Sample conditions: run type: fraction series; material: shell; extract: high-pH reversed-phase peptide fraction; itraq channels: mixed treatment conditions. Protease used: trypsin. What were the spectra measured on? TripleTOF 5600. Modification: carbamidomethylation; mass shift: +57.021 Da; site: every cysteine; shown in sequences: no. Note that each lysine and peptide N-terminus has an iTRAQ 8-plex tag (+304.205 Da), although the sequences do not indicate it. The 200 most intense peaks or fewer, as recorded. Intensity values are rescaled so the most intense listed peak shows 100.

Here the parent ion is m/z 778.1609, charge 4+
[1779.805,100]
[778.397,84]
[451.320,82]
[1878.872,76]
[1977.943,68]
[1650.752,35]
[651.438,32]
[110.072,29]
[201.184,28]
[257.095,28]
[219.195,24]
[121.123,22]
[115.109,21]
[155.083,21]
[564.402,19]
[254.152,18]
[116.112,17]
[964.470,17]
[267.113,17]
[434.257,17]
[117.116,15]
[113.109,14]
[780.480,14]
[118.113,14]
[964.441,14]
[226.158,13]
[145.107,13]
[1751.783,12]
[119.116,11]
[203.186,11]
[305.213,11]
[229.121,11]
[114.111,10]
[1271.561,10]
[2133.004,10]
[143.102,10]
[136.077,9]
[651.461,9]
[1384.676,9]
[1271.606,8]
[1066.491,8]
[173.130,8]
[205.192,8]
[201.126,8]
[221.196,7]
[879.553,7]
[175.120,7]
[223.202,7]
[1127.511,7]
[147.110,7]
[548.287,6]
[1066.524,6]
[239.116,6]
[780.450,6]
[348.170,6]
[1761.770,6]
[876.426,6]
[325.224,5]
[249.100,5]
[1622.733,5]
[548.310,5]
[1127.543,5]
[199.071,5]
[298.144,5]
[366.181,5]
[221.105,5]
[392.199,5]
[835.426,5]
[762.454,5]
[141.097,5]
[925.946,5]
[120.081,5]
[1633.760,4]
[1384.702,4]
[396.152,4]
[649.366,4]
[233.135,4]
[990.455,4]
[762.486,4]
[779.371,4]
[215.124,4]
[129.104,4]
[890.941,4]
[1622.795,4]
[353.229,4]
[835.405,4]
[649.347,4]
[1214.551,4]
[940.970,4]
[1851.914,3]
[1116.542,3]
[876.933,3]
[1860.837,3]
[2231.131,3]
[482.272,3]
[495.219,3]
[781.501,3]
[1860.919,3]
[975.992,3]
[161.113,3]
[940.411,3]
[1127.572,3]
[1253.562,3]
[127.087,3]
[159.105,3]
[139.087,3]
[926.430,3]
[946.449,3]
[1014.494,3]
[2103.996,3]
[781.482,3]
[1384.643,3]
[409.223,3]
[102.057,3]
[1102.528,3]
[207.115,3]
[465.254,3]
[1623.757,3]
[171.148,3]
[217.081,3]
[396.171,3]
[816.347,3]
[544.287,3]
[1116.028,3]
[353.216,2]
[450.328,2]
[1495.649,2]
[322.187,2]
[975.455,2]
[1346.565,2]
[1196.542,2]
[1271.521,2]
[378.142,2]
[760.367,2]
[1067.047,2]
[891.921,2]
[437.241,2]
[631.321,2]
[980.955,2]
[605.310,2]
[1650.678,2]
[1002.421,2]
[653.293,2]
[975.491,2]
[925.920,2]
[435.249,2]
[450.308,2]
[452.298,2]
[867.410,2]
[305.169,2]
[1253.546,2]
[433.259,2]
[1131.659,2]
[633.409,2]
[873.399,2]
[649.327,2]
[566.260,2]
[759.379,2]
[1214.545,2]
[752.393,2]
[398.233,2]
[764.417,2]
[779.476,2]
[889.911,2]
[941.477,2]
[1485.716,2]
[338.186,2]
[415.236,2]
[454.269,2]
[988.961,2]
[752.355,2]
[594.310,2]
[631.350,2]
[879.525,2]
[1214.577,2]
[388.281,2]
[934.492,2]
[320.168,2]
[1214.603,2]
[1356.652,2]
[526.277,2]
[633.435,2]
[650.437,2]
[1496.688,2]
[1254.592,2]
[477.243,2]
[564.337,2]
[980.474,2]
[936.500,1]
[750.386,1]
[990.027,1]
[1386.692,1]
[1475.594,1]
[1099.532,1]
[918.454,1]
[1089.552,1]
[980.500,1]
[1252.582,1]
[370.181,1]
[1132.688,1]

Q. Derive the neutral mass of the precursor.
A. Computed: 3108.614 Da. Method: (m/z − 1.00728) × 4.

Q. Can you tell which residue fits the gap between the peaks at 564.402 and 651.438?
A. The two peaks differ by 87.036; this matches serine (S), residue mass 87.032.

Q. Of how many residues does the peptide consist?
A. Residue count: 23.

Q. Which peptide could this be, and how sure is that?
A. ENTEGEYSGLEHEVVPGVVESLK (0.99)

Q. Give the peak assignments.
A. b13 (1779.805), y1 (451.320), b14 (1878.872), b15 (1977.943), b12 (1650.752), y3 (651.438), immonium H (110.072), reporter (121.123), reporter (115.109), int(PG) (155.083), y2 (564.402), int(VPG) (254.152), reporter (116.112), b1 (434.257), reporter (117.116), reporter (113.109), y4 (780.480), reporter (118.113), b6 (964.441), y1++ (226.158), reporter (119.116), tag ion (305.213), int(EV) (229.121), reporter (114.111), b9 (1271.561), immonium Y (136.077), y5 (879.553), b7 (1127.511), b17++ (1066.524), b13-H2O (1761.770), b2 (548.310), int(ES-H2O) (199.071), y4-H2O (762.454), b12-NH3 (1633.760), int(EHE) (396.152), b5 (835.405), b3 (649.347), b8 (1214.551), b14-H2O (1860.837), int(EHEV) (495.219), b9-H2O (1253.562), int(PG-CO) (127.087), b6-H2O (946.449), y4 iso1 (781.482), b10 (1384.643), immonium E (102.057), int(ES) (217.081), b18++ (1116.028), b8-H2O (1196.542), int(EHE-H2O) (378.142), b4-H2O (760.367), b15-NH3++ (980.955), y3-H2O (633.435), b11-NH3 (1496.688), b15-H2O++ (980.474), y8 (1132.688)

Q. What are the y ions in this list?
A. y1, y2, y3, y4, y5 and y8.

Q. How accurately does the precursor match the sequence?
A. From the calculated m/z, 778.1592, an error of +2.2 ppm follows.